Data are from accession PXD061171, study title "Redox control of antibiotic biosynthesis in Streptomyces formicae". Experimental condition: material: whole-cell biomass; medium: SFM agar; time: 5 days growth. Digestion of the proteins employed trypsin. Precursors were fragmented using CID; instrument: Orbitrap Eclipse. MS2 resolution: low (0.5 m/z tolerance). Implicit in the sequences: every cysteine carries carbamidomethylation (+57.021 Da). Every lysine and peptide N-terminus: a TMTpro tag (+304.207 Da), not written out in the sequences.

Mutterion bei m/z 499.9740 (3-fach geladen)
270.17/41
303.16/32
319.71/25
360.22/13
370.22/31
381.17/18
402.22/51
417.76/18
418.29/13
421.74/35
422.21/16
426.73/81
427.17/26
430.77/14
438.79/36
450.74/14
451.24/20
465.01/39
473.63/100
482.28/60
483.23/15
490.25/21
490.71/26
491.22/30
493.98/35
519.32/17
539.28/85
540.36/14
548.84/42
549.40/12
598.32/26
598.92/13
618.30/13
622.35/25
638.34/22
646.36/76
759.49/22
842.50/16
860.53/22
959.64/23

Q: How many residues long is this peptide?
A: Peptide length = 11 residues.

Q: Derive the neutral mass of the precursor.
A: 1496.900 Da, calculated as (m/z − 1.00728) × 3.

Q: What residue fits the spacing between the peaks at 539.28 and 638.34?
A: The gap amounts to 99.06; the matching residue is valine (V) at residue mass 99.07.

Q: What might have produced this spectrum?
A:
1. LLDLTVHVAGR [99%]

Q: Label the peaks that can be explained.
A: {"303.16": "y3", "402.22": "y4", "539.28": "y5", "270.17": "y5^2", "638.34": "y6", "319.71": "y6^2", "370.22": "y7^2", "426.73": "y8^2", "418.29": "b1", "646.36": "b3", "759.49": "b4", "860.53": "b5", "430.77": "b5^2", "959.64": "b6", "548.84": "b7^2", "598.32": "b8^2", "417.76": "y8-H2O^2", "842.50": "b5-H2O", "421.74": "b5-H2O^2", "618.30": "a3", "493.98": "parent-H2O^3", "540.36": "y5 13C"}